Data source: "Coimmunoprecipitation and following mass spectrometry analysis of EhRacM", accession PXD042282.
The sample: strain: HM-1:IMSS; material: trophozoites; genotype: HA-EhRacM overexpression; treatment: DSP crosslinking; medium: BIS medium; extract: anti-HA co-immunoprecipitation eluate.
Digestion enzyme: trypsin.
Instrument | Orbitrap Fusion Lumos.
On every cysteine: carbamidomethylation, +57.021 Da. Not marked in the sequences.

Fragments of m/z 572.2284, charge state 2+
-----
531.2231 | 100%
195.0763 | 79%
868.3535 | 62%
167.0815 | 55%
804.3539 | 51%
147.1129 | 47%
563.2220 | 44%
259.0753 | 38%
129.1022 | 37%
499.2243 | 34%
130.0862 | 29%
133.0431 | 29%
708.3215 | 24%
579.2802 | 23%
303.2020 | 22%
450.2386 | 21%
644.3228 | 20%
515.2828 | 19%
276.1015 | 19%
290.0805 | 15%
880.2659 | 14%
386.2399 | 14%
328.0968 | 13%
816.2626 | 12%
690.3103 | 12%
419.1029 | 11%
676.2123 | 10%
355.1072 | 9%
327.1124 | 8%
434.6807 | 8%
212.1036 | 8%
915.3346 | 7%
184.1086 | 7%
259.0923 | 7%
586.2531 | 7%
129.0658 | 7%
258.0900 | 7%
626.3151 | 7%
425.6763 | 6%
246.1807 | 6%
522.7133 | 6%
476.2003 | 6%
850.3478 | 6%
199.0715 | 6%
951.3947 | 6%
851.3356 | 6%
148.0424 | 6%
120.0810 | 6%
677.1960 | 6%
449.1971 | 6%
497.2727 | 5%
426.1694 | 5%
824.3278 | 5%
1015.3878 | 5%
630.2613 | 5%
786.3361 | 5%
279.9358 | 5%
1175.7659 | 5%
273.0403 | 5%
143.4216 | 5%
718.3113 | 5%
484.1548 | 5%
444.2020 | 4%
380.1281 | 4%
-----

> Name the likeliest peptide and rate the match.
QM[Oxidation]CEEM[Oxidation]GVK (0.99)

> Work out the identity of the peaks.
y1-18 (129.1022), y1-17 (130.0862), imm C(cam) (133.0431), y1 (147.1129), b2-64 (212.1036), y2 (246.1807), b2-18 (258.0900), b2-17 (259.0753), internal EE (259.0923), b2 (276.1015), internal CE (290.0805), y3 (303.2020), y4-64 (386.2399), b3-17 (419.1029), y7-18(2+) (425.6763), y7-17(2+) (426.1694), y7(2+) (434.6807), y4 (450.2386), y5-64 (515.2828), precursor-18(2+) (563.2220), y5 (579.2802), y6-64 (644.3228), b5-18 (676.2123), b5-17 (677.1960), y6-18 (690.3103), y6 (708.3215), y7-64 (804.3539), y7-18 (850.3478), y7 (868.3535), b7-18 (880.2659), y8-64 (951.3947), y8 (1015.3878)

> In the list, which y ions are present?
y1, y2, y3, y4, y5, y6, y7 and y8.

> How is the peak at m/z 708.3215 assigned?
At m/z 708.3215 the ion is y6, which denotes the last 6 residues (EEMGVK), charge 1+.

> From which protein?
Cytosolic Fe-S cluster assembly factor NUBP1 homolog (EHI_047750, C4M7W7), residues 280 to 288.